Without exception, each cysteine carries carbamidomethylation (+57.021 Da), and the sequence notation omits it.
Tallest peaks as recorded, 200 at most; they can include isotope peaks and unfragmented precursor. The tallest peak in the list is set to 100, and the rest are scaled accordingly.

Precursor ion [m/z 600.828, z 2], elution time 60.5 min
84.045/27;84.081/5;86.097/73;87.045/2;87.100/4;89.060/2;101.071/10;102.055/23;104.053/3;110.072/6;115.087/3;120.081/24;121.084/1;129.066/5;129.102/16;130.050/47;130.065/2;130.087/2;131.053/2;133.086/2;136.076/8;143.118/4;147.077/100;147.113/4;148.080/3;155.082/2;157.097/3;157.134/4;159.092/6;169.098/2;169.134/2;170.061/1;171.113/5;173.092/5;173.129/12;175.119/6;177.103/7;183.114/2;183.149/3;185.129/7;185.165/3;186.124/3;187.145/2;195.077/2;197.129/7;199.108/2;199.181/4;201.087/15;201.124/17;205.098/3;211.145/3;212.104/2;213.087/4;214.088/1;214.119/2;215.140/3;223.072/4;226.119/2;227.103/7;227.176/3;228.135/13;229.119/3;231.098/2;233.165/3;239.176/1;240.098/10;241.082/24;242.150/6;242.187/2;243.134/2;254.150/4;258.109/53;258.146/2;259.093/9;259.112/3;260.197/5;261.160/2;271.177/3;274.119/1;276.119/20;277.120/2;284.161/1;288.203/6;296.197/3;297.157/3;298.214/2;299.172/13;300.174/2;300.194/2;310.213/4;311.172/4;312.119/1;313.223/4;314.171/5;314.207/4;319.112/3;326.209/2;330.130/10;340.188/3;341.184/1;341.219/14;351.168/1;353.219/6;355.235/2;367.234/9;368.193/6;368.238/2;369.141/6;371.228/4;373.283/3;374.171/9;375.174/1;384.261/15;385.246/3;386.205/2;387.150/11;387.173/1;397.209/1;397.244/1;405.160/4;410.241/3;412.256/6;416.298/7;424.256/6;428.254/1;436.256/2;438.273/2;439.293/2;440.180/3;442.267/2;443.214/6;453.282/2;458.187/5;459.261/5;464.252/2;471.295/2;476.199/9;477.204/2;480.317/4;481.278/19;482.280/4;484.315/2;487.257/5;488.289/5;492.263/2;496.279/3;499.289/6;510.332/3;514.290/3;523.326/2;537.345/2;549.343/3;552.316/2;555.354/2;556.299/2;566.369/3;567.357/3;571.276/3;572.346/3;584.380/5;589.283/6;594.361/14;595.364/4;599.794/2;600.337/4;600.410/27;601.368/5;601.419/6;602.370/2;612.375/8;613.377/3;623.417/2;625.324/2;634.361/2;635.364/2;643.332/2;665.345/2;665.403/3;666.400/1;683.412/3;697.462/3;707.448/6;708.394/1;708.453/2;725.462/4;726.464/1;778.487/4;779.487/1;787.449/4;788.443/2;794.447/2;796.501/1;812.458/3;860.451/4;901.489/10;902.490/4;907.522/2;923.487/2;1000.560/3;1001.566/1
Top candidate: AGLGLSLLAEEQ (almost certain, 99%)
Chemical formula: C52H89N13O19; Calculated monoisotopic mass: 1199.6398 Da; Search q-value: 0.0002; Protein's organism: Cupriavidus necator; Observed mass: 1199.641 Da; Residues the ladder does not order: A1-G2
Annotation: 84.045 is E-H2O immonium, 86.097 is L/I immonium, 87.100 is L/I immonium isotope, 101.071 is a2+, 102.055 is E immonium, 129.066 is b2+, 130.050 is y1-NH3+, 131.053 is y1-NH3+ isotope, 143.118 is int(GL-CO), 147.077 is y1+, 148.080 is y1+ isotope, 157.134 is int(LA-CO), 171.113 is int(GL), 173.092 is int(AE-CO), 173.129 is int(LS-CO), 183.114 is int(LS-H2O), 185.129 is int(LA), 199.181 is int(LL-CO), 201.087 is int(AE), 201.124 is int(LS), 227.176 is int(LL), 228.135 is int(GLG), 242.150 is b3+, 258.109 is y2-H2O+, 258.146 is int(GLS), 259.093 is y2-NH3+, 259.112 is y2-H2O+ isotope, 271.177 is a4+, 276.119 is y2+, 277.120 is y2+ isotope, 296.197 is int(LSL-H2O), 298.214 is int(LLA), 299.172 is b4+, 300.174 is b4+ isotope, 312.119 is int(AEE-H2O), 314.171 is int(LAE), 314.207 is int(LSL), 330.130 is int(AEE), 341.219 is int(GLGL), 371.228 is int(LGLS), 384.261 is a5+, 385.246 is int(SLLA), 387.150 is y3-H2O+, 405.160 is y3+, 412.256 is b5+, 443.214 is int(LAEE), 458.187 is y4-H2O+, 471.295 is a6+, 476.199 is y4+, 477.204 is y4+ isotope, 481.278 is b6-H2O+, 482.280 is b6-H2O+ isotope, 499.289 is b6+, 571.276 is y5-H2O+, 584.380 is a7+, 589.283 is y5+, 594.361 is b7-H2O+, 595.364 is b7-H2O+ isotope, 612.375 is b7+, 613.377 is b7+ isotope, 697.462 is a8+, 707.448 is b8-H2O+, 708.453 is b8-H2O+ isotope, 725.462 is b8+, 726.464 is b8+ isotope, 778.487 is b9-H2O+, 779.487 is b9-H2O+ isotope, 796.501 is b9+, 907.522 is b10-H2O+

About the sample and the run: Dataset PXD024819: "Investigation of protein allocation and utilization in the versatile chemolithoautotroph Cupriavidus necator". The biological material was derived from Cupriavidus necator H16. Bead-beating lysis in urea/TEAB, DTT reduction, chloroacetamide alkylation, Lys-C and trypsin digestion, SPE cleanup; nanoLC C18 (50 cm) 90 min gradient on Q Exactive HF, data-dependent top-8 acquisition, label-free. Recorded for this sample: strain: H16 (DSM 428); genome: GCA_000009285.2; material: whole cells; setting: chemostat steady state; medium: minimal medium, ammonium limitation (fructose carbon source); dilution rate: 0.25 per hour. Peptides were generated by digestion with trypsin. MS instrument: Q Exactive HF | fragmentation: HCD.